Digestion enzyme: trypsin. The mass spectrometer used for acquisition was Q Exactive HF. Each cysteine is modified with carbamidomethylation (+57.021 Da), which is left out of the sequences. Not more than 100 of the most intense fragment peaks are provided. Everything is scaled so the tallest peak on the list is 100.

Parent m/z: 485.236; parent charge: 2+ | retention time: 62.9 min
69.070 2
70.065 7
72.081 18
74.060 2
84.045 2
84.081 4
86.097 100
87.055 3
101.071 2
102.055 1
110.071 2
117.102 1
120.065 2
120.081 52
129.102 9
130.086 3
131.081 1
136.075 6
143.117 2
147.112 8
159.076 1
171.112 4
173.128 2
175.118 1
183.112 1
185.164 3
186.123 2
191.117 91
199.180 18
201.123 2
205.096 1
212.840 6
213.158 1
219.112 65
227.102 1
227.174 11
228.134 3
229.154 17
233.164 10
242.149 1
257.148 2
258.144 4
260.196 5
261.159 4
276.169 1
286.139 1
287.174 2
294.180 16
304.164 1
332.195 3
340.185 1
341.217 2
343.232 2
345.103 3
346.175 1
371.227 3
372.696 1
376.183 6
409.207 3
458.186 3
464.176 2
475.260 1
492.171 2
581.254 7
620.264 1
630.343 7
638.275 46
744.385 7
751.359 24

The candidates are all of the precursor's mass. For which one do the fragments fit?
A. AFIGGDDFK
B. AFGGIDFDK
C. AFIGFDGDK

A
Matched b and y ions per candidate: 9 for A, 5 for B and 7 for C.

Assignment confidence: 0.99
Fragment matches:
  147.112 y1
  294.180 y2
  409.207 y3
  581.254 y5
  638.275 y6
  751.359 y7
  376.183 y7^2
  219.112 b2
  332.195 b3
  129.102 y1-H2O
  130.086 y1-NH3
  276.169 y2-H2O
  620.264 y6-H2O
  191.117 a2
  143.117 internal IG-CO
  171.112 internal IG
  228.134 internal IGG
  233.164 internal FI-CO
  261.159 internal FI
  345.103 internal GGDD
  84.081 imm K-NH3
  86.097 imm L/I
  120.081 imm F